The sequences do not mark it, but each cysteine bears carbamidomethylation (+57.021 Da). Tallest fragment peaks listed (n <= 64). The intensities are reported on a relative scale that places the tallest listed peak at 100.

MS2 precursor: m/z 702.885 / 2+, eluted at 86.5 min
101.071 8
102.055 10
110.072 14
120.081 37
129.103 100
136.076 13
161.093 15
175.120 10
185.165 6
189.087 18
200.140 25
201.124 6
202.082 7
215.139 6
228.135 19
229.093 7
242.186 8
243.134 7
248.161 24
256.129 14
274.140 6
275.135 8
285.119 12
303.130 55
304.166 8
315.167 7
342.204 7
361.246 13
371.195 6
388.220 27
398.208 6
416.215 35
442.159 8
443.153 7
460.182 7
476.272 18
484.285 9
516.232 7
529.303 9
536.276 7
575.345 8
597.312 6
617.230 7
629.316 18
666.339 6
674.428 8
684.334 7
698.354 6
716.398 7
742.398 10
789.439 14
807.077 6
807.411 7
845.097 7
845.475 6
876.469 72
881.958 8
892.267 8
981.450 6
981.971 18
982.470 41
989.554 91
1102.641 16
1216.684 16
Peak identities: y2 = 248.16; y3 = 361.25; y4 = 476.27; y5 = 575.35; y7 = 789.44; y8 = 876.47; y9 = 989.55; y10 = 1102.64; y11 = 1216.68; b2 = 189.09; b3 = 303.13; b4 = 416.22; b5 = 529.30; y1-H2O = 102.06; b3-H2O = 285.12; b4-H2O = 398.21; a2 = 161.09; a3 = 275.14; a4 = 388.22; NI-CO internal = 200.14; LS internal = 201.12; SN internal = 202.08; NI internal = 228.14; LK internal = 242.19; SNI internal = 315.17
Proposed sequence: TSNILSDVVDLKT
Probability: 0.99
Competing matches: none
PTMs: none; Chemical formula: C60H105N15O23; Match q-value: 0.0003; Precursor neutral mass: 1403.755 Da; Cleavage: one end was not made by the enzyme; Order not fixed by the main ion series: T1-S2, D7-V8, K12-T13

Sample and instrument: Sample details: material: tempeh; extract: SDS lysate, S-Trap tryptic peptides. The protease used was trypsin. Tandem mass spectra were obtained on Orbitrap Exploris 480 by means of HCD fragmentation.